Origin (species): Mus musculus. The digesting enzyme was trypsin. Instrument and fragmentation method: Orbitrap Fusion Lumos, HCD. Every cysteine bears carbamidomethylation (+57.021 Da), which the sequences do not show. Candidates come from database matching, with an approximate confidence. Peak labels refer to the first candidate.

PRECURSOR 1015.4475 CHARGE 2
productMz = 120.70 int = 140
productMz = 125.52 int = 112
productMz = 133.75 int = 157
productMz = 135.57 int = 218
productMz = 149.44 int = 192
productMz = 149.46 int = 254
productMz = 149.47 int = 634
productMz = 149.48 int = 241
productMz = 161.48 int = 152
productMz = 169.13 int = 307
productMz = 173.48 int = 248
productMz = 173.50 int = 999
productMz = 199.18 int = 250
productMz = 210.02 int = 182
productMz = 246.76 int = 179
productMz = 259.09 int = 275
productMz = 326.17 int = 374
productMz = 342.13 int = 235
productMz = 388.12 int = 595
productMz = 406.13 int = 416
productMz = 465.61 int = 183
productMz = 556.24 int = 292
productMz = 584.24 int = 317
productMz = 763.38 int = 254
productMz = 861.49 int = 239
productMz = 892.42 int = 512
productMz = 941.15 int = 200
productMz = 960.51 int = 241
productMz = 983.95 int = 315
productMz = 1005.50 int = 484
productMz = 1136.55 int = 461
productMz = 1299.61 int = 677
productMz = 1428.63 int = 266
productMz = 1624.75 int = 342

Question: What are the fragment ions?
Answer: 763.38 = y6; 892.42 = y7; 1005.50 = y8; 1136.55 = y9; 1299.61 = y10; 1428.63 = y11; 1624.75 = y13; 259.09 = b2; 406.13 = b3; 342.13 = b3-64; 388.12 = b3-18; 584.24 = b5-18; 326.17 = internal-PVE

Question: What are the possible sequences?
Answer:
1. EEM(ox)PVEYMLEMQDITR | 99%

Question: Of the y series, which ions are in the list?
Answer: y6, y7, y8, y9, y10, y11 and y13.